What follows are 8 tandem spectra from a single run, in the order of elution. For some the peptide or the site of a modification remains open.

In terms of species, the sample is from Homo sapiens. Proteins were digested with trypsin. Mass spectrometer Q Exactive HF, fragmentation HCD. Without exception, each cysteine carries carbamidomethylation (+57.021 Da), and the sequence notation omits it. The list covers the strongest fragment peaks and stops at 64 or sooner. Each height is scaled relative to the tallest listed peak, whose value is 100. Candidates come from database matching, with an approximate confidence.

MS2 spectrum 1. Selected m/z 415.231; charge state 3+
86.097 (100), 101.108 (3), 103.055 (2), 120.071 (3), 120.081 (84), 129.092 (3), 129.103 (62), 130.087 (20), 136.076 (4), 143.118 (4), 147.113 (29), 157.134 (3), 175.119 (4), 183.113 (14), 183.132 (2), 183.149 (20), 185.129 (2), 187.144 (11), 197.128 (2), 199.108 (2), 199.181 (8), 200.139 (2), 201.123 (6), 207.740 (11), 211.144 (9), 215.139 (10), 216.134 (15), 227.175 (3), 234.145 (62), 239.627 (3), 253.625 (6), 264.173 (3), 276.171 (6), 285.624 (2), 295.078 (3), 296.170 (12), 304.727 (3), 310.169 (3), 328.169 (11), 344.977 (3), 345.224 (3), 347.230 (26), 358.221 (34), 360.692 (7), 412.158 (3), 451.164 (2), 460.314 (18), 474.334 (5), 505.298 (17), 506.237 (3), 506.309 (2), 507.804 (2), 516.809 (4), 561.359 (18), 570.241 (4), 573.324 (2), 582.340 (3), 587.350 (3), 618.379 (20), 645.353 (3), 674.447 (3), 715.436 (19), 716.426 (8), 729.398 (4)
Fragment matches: imm. L/I at 86.097, imm. K at 101.108, imm. F at 120.081, y(1)-H2O at 129.103, y(1)-NH3 at 130.087, y(1) at 147.113, internal IS-H2O at 183.113, internal LT-CO at 187.144, internal LT-H2O at 197.128, internal LI-CO at 199.181, internal IS at 201.123, internal LT at 215.139, y(2)-H2O at 216.134, internal LI at 227.175, y(2) at 234.145, b(2) at 276.171, b(4)^2 at 285.624, internal M[+15.9949]M[+15.9949] at 295.078, y(3) at 347.230, y(4) at 460.314, y(5) at 561.359, b(4) at 570.241, y(6) at 674.447
Best match: FKM[+15.9949]M[+15.9949]LTLISK - secure, 99%
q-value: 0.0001
Species: Homo sapiens
Measured neutral mass: 1242.671 Da

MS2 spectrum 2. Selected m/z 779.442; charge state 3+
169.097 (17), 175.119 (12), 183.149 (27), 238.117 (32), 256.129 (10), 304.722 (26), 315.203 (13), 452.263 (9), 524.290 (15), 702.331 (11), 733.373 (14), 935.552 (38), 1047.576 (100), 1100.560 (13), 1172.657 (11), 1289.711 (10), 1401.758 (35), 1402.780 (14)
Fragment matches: internal PA at 169.097, internal PAS-H2O at 238.117, internal PAS at 256.129, y(3) at 315.203, y(4) at 452.263, y(9)^2 at 524.290, internal PLQAWH at 733.373, b(9) at 935.552, y(9) at 1047.576, b(12)-H2O at 1172.657, y(13) at 1401.758
Best match: EKLSPIPAVPASVPLQAWHPAK - uncertain, 60%
Measured neutral mass: 2335.304 Da

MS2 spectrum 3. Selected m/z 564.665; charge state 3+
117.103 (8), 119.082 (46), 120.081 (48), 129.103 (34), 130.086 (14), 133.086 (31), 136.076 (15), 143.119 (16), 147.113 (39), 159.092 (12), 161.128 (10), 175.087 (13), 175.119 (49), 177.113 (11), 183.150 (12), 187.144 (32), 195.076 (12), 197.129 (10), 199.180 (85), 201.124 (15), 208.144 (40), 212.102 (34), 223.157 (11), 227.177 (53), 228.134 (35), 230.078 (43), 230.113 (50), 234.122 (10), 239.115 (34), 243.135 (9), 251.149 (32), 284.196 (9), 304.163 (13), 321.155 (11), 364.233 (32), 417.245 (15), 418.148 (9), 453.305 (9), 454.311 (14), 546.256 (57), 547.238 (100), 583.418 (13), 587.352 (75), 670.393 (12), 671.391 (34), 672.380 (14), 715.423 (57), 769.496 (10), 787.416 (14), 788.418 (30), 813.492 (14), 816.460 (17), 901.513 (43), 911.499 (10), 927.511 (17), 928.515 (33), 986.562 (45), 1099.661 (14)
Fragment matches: y(1) at 175.119, b(2)-H2O at 212.102, b(2) at 230.113, internal LGL at 284.196, y(2) at 304.163, internal LLH at 364.233, y(3) at 417.245, y(5) at 587.352, y(6) at 715.423, y(7) at 816.460, y(9) at 986.562, y(10) at 1099.661
Best match: TQLLHLGLTQGLIER - secure, 99%
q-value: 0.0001
Species: Homo sapiens
Measured neutral mass: 1690.973 Da

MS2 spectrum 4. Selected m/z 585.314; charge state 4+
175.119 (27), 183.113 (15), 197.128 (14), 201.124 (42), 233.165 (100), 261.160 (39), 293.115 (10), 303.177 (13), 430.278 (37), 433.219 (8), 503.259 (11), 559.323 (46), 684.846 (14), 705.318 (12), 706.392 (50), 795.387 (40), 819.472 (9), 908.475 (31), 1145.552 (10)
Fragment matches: y(1) at 175.119, a(2) at 233.165, b(2) at 261.160, y(4) at 430.278, y(5) at 559.323, y(6) at 706.392, y(7) at 819.472
Best match: FIETSAALHHNVQALFEGVVR - probable, 90%
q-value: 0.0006
Species: Homo sapiens
Measured neutral mass: 2337.227 Da

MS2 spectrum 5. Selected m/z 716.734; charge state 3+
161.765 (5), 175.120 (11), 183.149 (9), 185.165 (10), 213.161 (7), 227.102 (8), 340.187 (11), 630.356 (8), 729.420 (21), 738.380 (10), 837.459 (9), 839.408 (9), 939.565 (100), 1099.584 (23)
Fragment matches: y(1) at 175.120, a(2) at 185.165, b(2) at 213.161, internal PE at 227.102, internal LPE at 340.187, y(5) at 630.356, y(6) at 729.420, y(8) at 939.565, y(9) at 1099.584
Best match: VLPELVQGNVCPLVNEVLR - probable, 90%
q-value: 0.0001
Species: Homo sapiens
Measured neutral mass: 2147.180 Da

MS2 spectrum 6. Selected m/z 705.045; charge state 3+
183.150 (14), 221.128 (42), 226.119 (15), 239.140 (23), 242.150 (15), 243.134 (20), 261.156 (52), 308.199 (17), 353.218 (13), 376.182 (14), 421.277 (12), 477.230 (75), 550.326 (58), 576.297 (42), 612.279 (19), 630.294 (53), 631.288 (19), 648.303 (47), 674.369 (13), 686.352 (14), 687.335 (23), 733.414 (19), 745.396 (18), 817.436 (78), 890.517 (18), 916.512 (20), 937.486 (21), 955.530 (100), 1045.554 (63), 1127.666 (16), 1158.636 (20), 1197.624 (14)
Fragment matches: internal LQ at 242.150, internal IE at 243.134, y(2) at 261.156, internal PPL at 308.199, y(3) at 376.182, internal PPLI at 421.277, y(4) at 477.230, internal PPLIE at 550.326, y(5) at 576.297, b(6)-H2O at 630.294, b(6) at 648.303, y(6)-H2O at 686.352, y(6)-NH3 at 687.335, y(13)^2 at 733.414, y(7) at 817.436, y(8) at 916.512, b(9)-H2O at 937.486, y(9) at 1045.554, y(10) at 1158.636, b(11) at 1197.624
Best match: QSMSLTPPLIEVLQVTDNK - secure, 99%
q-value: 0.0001
Species: Homo sapiens
Measured neutral mass: 2112.113 Da

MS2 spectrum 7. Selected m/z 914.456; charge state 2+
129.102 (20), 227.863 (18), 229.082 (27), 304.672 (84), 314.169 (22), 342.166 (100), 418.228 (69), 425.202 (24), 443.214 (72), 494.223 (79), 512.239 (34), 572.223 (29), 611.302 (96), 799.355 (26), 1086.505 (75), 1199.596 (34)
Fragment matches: y(1)-H2O at 129.102, b(2) at 229.082, a(3) at 314.169, b(3) at 342.166, y(4) at 418.228, b(4)-H2O at 425.202, b(4) at 443.214, b(5)-H2O at 512.239, b(6)-H2O at 611.302, y(10) at 1086.505, y(11) at 1199.596
Best match: [+42.0106]-ADLTSVLTSVM[+15.9949]FSPSSK - probable, 90%
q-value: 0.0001
Species: Homo sapiens
Measured neutral mass: 1826.897 Da

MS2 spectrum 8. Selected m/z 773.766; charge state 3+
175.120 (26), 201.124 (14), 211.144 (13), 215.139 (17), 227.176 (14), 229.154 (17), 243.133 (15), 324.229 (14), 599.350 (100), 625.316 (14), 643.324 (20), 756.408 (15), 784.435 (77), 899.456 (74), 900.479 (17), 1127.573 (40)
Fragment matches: y(1) at 175.120, internal VT at 201.124, internal LP at 211.144, a(2) at 215.139, internal LL at 227.176, b(2) at 243.133, internal LPL at 324.229, y(5) at 599.350, b(6)-H2O at 625.316, b(6) at 643.324, b(7) at 756.408, y(7) at 784.435, y(8) at 899.456, y(10) at 1127.573
Best match: ELVTEALPLLLDLDGQPVVER - probable, 90%
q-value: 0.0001
Species: Homo sapiens
Measured neutral mass: 2318.276 Da